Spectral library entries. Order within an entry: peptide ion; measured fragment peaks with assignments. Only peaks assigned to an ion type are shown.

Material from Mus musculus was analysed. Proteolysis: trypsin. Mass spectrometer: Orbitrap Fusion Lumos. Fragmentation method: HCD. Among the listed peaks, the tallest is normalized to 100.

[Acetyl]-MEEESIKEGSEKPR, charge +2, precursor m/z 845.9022
| 174.058 | 17 | b1
| 175.118 | 29 | y1
| 272.170 | 30 | y2
| 303.101 | 25 | b2
| 388.134 | 19 | internal-EEE
| 400.261 | 17 | y3
| 432.141 | 34 | b3
| 465.750 | 14 | y8^2+
| 561.184 | 33 | b4
| 630.205 | 39 | b5-18
| 630.320 | 20 | y11^2+
| 648.219 | 14 | b5
| 673.357 | 62 | y6
| 759.375 | 34 | y13^2+
| 802.399 | 75 | y7
| 836.889 | 40 | prec-18^2+
| 837.395 | 66 | prec-17^2+
| 930.498 | 100 | y8
| 1043.590 | 21 | y9
| 1130.614 | 38 | y10
| 1259.643 | 14 | y11
Conf.: secure, 99%

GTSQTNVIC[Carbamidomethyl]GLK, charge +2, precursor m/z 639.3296
| 129.102 | 11 | y1-18
| 130.086 | 7 | y1-17
| 131.081 | 13 | a2
| 141.065 | 5 | b2-18
| 147.112 | 20 | y1
| 159.076 | 21 | b2
| 198.087 | 6 | internal-SQ-18
| 216.098 | 29 | internal-SQ
| 228.098 | 17 | b3-18
| 260.196 | 4 | y2
| 315.167 | 6 | internal-TNV
| 317.219 | 23 | y3
| 331.143 | 10 | internal-IC[Carbamidomethyl]G
| 356.157 | 6 | b4-18
| 457.206 | 4 | b5-18
| 477.250 | 65 | y4
| 507.775 | 12 | y9-18^2+
| 551.291 | 22 | y10-18^2+
| 590.334 | 66 | y5
| 630.326 | 4 | prec-18^2+
| 689.403 | 31 | y6
| 786.412 | 3 | y7-17
| 803.445 | 60 | y7
| 886.477 | 5 | y8-18
| 887.471 | 5 | y8-17
| 904.493 | 100 | y8
| 1015.531 | 12 | y9-17
| 1032.551 | 13 | y9
| 1101.567 | 3 | y10-18
| 1102.567 | 4 | y10-17
| 1119.586 | 17 | y10
Conf.: secure, 99%

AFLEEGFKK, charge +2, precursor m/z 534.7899
| 120.080 | 67 | immonium F
| 129.101 | 80 | y1-18
| 130.086 | 15 | y1-17
| 147.112 | 30 | y1
| 191.117 | 100 | a2
| 219.112 | 63 | b2
| 275.207 | 27 | y2
| 425.738 | 17 | y7^2+
| 479.307 | 11 | y4
| 499.271 | 21 | y8^2+
| 608.342 | 26 | y5
| 737.381 | 60 | y6
| 850.470 | 92 | y7
| 904.456 | 24 | b8-18
Conf.: secure, 99%

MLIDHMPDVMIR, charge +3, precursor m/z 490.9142
| 175.118 | 10 | y1
| 199.180 | 13 | internal-LI-28
| 213.086 | 3 | internal-PD
| 217.136 | 48 | a2
| 225.097 | 4 | internal-DH-28
| 227.175 | 15 | internal-LI
| 241.111 | 3 | internal-HM-28
| 245.131 | 8 | b2
| 253.092 | 15 | internal-DH
| 269.106 | 10 | internal-HM
| 271.176 | 3 | y2-17
| 288.202 | 5 | y2
| 312.155 | 4 | internal-PDV
| 365.699 | 7 | y6^2+
| 366.177 | 27 | internal-IDH
| 384.133 | 8 | internal-DHM
| 402.217 | 2 | y3-17
| 419.243 | 8 | y3
| 443.195 | 3 | internal-MPDV
| 479.263 | 5 | internal-LIDH
| 497.218 | 7 | internal-IDHM
| 499.749 | 11 | y8^2+
| 518.312 | 30 | y4
| 557.264 | 8 | y9^2+
| 582.308 | 4 | a5
| 604.802 | 3 | y10-18^2+
| 610.302 | 9 | b5
| 613.805 | 8 | y10^2+
| 633.339 | 10 | y5
| 670.348 | 9 | y11^2+
| 713.364 | 3 | y6-17
| 730.392 | 100 | y6
| 741.341 | 2 | b6
| 861.434 | 27 | y7
| 998.492 | 5 | y8
| 1113.520 | 5 | y9
Conf.: secure, 99%